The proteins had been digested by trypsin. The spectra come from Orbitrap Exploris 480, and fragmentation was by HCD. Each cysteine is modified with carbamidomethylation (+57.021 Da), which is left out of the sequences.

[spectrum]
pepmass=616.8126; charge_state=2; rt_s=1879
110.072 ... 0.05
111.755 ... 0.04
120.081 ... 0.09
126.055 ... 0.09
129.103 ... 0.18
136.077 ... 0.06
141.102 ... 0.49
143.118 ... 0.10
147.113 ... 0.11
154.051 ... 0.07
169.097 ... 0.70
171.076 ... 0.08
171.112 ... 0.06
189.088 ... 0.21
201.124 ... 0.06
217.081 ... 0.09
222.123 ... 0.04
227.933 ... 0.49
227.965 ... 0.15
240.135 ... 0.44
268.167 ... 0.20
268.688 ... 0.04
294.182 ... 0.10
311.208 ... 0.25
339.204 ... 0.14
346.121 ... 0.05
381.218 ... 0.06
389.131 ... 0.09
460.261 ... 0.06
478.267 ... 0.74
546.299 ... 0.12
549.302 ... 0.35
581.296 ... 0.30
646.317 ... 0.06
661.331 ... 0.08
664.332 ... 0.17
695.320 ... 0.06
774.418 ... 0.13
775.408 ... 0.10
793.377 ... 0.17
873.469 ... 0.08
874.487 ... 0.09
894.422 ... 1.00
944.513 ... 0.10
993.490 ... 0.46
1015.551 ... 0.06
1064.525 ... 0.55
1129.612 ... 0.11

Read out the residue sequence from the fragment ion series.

A precursor at m/z 616.8126 with charge 2+ means a neutral mass of 1231.611 Da.

Here is the y series, read from the C-terminus and starting from water plus a proton (19.018):
y1 147.113: +128.095 = K
y2 294.182: +147.069 = F
y3 381.218: +87.036 = S
y4 478.267: +97.049 = P
y5 549.302: +71.035 = A
y6 664.332: +115.030 = D
y7 793.377: +129.045 = maybe E
y8 894.422: +101.045 = T
y9 993.490: +99.068 = V
y10 1064.525: +71.035 = A
Delta (MH+ - last y): 168.09 = a gap, perhaps A + P

b ladder, read from the N-terminal end, beginning with a proton (1.007):
b2 169.097: +168.090 = a gap, perhaps A + P
b3 240.135: +71.038 = A
b4 339.204: +99.069 = V

Partial sequence: [168.090 Da]AVT[129.045 Da]DAPSFK.

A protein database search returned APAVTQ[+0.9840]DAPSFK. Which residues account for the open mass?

AP accounts for the 168.090 gap (calc. 168.090).
Q[+0.9840] accounts for the 129.045 gap (calc. 129.043).
The peptide's calculated mass is 1231.608 Da.

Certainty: firm
Marked peaks:
120.081 imm. F
129.103 y1-H2O
141.102 a2
143.118 int. AV-CO
147.113 y1
169.097 b2
171.112 int. AV
201.124 int. VT
222.123 b3-H2O
240.135 b3
268.167 int. PAV
294.182 y2
311.208 a4
339.204 b4
381.218 y3
460.261 y4-H2O
478.267 y4
549.302 y5
581.296 y11^2
646.317 y6-H2O
664.332 y6
793.377 y7
894.422 y8
993.490 y9
1064.525 y10